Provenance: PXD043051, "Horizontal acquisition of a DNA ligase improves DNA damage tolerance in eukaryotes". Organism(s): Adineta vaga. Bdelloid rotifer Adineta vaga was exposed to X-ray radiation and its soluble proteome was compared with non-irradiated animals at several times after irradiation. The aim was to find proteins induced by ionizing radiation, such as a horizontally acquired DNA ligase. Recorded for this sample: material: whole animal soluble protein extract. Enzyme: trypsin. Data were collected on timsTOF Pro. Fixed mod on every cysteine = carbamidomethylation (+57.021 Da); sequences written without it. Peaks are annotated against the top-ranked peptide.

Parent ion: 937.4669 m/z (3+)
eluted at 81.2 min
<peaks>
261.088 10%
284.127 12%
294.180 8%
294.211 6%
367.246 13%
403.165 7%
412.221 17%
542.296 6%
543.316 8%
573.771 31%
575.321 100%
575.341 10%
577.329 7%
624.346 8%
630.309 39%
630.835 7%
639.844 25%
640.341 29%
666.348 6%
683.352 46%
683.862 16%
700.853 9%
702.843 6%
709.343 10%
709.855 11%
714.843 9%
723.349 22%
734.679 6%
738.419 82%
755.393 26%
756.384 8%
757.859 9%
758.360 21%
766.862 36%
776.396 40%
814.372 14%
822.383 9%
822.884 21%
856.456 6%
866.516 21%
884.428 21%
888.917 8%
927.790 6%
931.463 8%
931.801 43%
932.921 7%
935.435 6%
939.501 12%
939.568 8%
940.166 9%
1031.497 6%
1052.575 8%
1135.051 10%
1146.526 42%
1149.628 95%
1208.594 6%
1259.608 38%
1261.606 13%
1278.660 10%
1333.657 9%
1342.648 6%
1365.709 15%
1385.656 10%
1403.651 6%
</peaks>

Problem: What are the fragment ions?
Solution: 294.180 y2; 542.296 y4; 738.419 y6; 866.516 y7; 1052.575 y9; 1149.628 y10; 575.321 y10++; 1278.660 y11; 639.844 y11++; 1365.709 y12; 683.352 y12++; 776.396 y13++; 367.246 b3; 624.346 b5; 755.393 b6; 884.428 b7; 1031.497 b8; 1146.526 b9; 573.771 b9++; 1259.608 b10; 630.309 b10++; 723.349 b11++; 766.862 b12++; 1135.051 b19++; 1208.594 b20++; 630.835 y11-H2O++; 714.843 b11-NH3++; 757.859 b12-H2O++; 758.360 b12-NH3++; 822.383 b13-H2O++; 822.884 b13-NH3++; 931.463 prec-H2O+++; 931.801 prec-NH3+++; 261.088 internal EM; 412.221 internal PDAK; 640.341 y11++ M+1

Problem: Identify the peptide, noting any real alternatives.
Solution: RPIQEMEFDLWSEPDAKPVFTFK - 99%

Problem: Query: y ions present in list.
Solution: y2, y4, y6, y7, y9, y10, y11, y12 and y13.